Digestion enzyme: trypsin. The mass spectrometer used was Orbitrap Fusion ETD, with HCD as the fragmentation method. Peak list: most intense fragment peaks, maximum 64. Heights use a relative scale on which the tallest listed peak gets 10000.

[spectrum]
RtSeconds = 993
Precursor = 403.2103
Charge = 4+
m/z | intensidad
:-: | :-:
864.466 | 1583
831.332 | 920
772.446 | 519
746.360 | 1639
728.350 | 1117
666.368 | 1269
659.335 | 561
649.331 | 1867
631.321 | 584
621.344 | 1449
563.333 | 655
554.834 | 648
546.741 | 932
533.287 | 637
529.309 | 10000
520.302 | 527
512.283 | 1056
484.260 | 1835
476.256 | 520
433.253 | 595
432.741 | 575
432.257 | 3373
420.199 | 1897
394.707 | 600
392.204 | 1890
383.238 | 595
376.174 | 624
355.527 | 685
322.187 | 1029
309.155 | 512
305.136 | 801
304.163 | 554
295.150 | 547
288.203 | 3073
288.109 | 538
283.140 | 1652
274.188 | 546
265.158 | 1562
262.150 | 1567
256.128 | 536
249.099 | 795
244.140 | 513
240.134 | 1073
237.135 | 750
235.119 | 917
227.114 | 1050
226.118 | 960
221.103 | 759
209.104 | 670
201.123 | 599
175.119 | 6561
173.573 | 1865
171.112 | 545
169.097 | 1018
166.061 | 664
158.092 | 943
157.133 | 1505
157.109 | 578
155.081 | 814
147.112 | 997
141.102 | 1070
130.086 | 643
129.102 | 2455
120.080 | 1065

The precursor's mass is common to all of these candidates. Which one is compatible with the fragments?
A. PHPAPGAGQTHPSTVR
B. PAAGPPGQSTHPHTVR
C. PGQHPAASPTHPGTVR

Option C. Matched b and y ion counts: 3 for A, 4 for B and 14 for C.

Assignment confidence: near certain, 99%
Labelled peaks:
529.309: y5
175.119: y1
432.257: y4
420.199: b4
392.204: a4
283.140: b3
746.360: b8
864.466: y8
265.158: y5²⁺
666.368: y6
728.350: b8-H2O
240.134: int(PAA)
141.102: int(PA-CO)
512.283: y5-NH3
169.097: int(PA)
158.092: y1-NH3
235.119: int(HP)
155.081: b2
201.123: int(TV)
157.109: y1-H2O
432.741: y8²⁺
659.335: b7
274.188: y2
256.128: int(ASP)
476.256: y9²⁺